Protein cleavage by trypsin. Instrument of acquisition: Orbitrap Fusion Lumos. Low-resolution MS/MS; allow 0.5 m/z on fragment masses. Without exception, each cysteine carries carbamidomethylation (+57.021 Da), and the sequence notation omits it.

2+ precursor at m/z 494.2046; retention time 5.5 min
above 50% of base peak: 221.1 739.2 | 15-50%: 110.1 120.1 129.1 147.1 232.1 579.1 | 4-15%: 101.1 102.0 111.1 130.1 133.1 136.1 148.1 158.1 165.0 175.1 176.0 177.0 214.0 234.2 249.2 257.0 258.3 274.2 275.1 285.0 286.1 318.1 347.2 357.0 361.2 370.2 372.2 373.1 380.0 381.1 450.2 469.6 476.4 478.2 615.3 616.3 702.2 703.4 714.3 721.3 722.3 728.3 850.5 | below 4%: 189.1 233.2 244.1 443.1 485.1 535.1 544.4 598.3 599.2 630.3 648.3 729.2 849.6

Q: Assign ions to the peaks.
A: Imm-F = 120.1 | y(1)-NH3 = 158.1 | y(1) = 175.1 | y(2)-H2O = 214.0 | a(2) = 221.1 | y(2) = 232.1 | b(2) = 249.2 | y(3) = 347.2 | a(3) = 381.1 | y(4) = 478.2 | y(5) = 579.1 | y(6)-H2O = 721.3 | a(6) = 728.3 | y(6) = 739.2

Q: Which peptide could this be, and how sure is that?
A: TFCTMDGR - 99%

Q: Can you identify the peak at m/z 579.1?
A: That peak, m/z 579.1, is y(5): the last 5 residues (TMDGR), charge 1+.